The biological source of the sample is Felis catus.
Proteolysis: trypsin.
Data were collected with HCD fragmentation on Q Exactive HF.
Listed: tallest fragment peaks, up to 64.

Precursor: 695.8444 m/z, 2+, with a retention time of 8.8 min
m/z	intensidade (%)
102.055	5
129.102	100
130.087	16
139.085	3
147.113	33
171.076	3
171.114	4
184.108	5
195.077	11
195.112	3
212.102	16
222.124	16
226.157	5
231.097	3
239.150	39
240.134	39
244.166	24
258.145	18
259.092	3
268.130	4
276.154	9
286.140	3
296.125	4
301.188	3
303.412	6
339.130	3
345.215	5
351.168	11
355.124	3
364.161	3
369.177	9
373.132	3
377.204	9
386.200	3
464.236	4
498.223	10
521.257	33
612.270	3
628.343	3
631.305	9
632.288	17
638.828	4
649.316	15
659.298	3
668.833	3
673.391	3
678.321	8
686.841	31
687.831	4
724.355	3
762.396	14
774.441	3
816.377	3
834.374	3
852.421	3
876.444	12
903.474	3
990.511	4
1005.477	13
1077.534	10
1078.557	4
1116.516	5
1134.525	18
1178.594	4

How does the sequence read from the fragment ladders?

The precursor appears at m/z 695.8444 with charge 2+; its neutral mass is 1389.674 Da.

y ladder (C-terminus first), start = water + proton (19.018):
y1 147.113: +128.095 = K
y2 276.154: +129.041 = E
y3 377.204: +101.050 = T
y4 464.236: +87.032 = S
y5 521.257: +57.021 = G
y6 649.316: +128.059 = Q
y7 762.396: +113.080 = L/I
y8 876.444: +114.048 = N
y9 1005.477: +129.033 = E
y10 1134.525: +129.048 = E
Last y ion to whole peptide (MH+): 256.16 = a gap consistent with K + Q

That gives (256.16 Da)EENLQGSTEK; these steps do not settle the rest. Leu and Ile weigh the same, so both are written L.

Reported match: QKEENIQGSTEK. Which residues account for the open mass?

The gap of 256.16 is QK, calculated 256.154.
Peptide mass: 1389.674 Da (calculated).

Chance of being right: 99%
Peak annotations: 129.102 [y1-H2O] | 240.134 [b2-NH3] | 239.150 [b2-H2O] | 521.257 [y5] | 147.113 [y1] | 686.841 [precursor-H2O++] | 258.145 [y2-H2O] | 1134.525 [y10] | 632.288 [y6-NH3] | 130.087 [y1-NH3] | 649.316 [y6] | 762.396 [y7] | 1005.477 [y9] | 876.444 [y8] | 498.223 [b4-NH3] | 369.177 [b3-NH3] | 276.154 [y2] | 631.305 [y6-H2O] | 377.204 [y3] | 102.055 [immonium E] | 1116.516 [y10-H2O] | 464.236 [y4] | 386.200 [b3] | 231.097 [internal TE] | 852.421 [b7-H2O] | 259.092 [internal EE]